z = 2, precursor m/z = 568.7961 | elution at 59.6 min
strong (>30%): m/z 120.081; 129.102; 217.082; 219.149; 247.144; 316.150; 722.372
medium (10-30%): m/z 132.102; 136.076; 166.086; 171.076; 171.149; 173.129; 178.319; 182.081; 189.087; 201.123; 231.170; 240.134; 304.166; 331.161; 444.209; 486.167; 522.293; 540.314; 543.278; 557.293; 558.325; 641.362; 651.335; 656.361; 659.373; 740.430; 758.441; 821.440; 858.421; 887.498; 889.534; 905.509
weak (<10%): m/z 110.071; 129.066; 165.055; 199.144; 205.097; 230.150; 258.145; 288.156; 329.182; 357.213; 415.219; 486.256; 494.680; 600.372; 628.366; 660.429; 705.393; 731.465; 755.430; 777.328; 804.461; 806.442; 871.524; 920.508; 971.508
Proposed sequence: TDVVAEKDLF
Est. probability: 99%
Molecular formula: C51H81N11O18 | Mass error: +1.4 ppm | Matched intensity: 38% | Backbone bonds with an ion: 7 of 9 | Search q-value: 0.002 | Protein: Alpha-2-macroglobulin (A2M, Q7SIH1) | Protein positions: 75-84 | Organism: Bos taurus | Observed mass: 1135.578 Da | Order taken from the database: T1-D2, K7-D8
Peak assignments:
166.086 → y1
522.293 → y4
651.335 → y5
722.372 → y6
821.440 → y7
920.508 → y8
217.082 → b2
316.150 → b3
415.219 → b4
486.256 → b5
858.421 → b8
971.508 → b9
189.087 → a2
288.156 → a3
329.182 → internal AEK
357.213 → internal KDL
444.209 → internal AEKD
120.081 → immonium F

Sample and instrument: Species: Homo sapiens. Sample details: method: Orbitrap Fusion Lumos, chymotrypsin digest, EThcD. The proteins underwent chymotrypsin digestion. Ions fragmented via HCD.